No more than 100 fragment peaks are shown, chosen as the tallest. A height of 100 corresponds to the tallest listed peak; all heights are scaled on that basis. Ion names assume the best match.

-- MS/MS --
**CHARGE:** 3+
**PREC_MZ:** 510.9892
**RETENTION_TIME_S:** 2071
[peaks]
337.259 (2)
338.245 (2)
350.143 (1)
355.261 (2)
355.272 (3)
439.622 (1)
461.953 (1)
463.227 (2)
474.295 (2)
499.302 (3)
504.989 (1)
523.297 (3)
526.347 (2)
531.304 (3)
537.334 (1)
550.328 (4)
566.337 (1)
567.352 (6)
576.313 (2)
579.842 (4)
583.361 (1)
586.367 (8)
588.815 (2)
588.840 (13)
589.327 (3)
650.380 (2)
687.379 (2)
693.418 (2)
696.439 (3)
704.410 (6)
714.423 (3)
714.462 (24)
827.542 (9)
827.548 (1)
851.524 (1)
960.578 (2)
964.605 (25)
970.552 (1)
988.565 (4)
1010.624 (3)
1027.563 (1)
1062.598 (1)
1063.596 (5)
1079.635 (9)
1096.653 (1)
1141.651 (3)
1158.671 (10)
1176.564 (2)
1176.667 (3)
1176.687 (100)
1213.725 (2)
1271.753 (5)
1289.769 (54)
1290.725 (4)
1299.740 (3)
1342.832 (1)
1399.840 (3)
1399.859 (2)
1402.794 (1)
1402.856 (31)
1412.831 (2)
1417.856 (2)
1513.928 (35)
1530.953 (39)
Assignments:
586.37 y(5)
714.46 y(6)
827.55 y(7)
964.61 y(8)
1079.64 y(9)
1176.69 y(10)
588.84 y(10) 2+
1289.77 y(11)
1402.86 y(12)
355.27 b(3)
567.35 b(5)
704.41 b(6)
1342.83 b(11)
1399.86 b(12)
474.30 y(8)-NH3 2+
1062.60 y(9)-NH3
1158.67 y(10)-H2O
579.84 y(10)-H2O 2+
1271.75 y(11)-H2O
693.42 y(12)-NH3 2+
337.26 b(3)-H2O
338.25 b(3)-NH3
550.33 b(5)-NH3
687.38 b(6)-NH3
504.99 parent-H2O 3+
1530.95 parent
463.23 internal IPDH
526.35 internal IKRQ
Peptide candidates:
1) KLIPDHIKRQLGL - 99%
Chemical formula: C70H123N21O17
Calculated mass: 1529.9406 Da
Precursor mass error: +3.4 ppm
Bond coverage: 10 of 12
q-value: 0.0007
Observed mass: 1529.946 Da
Peptide ends: one end was not made by the enzyme
Residues the ladder does not order: R9-L11

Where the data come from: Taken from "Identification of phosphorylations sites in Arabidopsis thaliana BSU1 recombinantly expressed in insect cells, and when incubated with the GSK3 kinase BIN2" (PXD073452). The origin of the sample is Arabidopsis thaliana. The protease here was chymotrypsin.